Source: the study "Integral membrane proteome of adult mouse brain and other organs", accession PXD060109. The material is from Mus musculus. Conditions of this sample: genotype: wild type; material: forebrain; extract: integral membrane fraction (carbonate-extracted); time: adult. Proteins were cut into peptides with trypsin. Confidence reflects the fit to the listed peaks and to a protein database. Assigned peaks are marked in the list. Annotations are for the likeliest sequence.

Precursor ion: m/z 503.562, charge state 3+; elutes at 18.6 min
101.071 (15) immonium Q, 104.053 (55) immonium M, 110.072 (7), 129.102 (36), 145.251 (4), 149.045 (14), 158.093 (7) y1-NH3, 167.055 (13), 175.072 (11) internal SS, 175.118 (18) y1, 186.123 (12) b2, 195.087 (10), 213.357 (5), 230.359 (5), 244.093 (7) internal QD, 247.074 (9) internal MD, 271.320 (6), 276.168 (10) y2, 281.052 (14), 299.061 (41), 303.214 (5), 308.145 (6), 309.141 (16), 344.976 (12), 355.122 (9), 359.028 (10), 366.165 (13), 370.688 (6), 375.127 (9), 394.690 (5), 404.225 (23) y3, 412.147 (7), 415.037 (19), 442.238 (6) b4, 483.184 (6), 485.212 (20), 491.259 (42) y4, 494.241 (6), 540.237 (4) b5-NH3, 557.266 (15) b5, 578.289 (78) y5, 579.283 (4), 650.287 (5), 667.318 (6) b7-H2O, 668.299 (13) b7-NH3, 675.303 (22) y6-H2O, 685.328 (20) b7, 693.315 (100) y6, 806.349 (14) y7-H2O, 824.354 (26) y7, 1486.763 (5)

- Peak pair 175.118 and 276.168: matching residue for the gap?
  The residue mass of threonine (T) is 101.048, which matches the gap of 101.050.

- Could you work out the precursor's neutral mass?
  1507.664 Da, calculated as (m/z − 1.00728) × 3.

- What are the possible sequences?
  - GKQQDGAMDSSQTR 0.98

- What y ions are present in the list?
  y1, y2, y3, y4, y5, y6 and y7.

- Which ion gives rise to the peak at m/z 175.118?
  The ion at m/z 175.118 is y1, corresponding to the last residue (R), charge 1+.

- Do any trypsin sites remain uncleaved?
  1 missed: after K2.